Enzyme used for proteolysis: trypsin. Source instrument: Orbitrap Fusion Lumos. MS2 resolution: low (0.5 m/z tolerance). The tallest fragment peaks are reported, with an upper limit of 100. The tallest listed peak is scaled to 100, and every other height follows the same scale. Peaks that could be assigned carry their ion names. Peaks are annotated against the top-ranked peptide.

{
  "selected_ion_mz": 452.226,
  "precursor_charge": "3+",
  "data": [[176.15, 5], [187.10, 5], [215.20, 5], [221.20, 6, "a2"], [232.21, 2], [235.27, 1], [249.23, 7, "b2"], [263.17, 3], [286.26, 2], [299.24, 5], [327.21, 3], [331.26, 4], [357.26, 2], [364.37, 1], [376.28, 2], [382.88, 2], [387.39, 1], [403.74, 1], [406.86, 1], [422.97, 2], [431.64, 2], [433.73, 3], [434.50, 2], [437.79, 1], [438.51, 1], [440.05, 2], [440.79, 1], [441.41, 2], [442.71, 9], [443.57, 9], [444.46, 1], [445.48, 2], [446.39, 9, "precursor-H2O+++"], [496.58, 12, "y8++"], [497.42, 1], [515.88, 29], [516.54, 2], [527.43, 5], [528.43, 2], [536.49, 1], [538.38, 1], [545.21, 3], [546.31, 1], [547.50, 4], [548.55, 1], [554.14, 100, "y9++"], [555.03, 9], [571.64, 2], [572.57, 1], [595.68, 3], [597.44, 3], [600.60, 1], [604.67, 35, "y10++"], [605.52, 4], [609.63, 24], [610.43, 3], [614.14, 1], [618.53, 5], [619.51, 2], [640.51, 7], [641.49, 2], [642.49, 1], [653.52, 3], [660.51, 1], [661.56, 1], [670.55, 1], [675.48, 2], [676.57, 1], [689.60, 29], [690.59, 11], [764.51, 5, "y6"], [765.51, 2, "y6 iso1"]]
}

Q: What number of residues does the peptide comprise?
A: Residues: 11.

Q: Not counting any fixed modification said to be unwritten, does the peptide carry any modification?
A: No reportable modification.

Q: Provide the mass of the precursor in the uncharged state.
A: The expression (m/z − 1.00728) × 3 evaluates to 1353.656 Da.

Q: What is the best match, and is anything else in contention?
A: FTDVKPESFER (prob. 95%)

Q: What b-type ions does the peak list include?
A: b2.

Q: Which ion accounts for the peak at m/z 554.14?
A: The ion at m/z 554.14 is y9++, corresponding to the last 9 residues (DVKPESFER), charge 2+.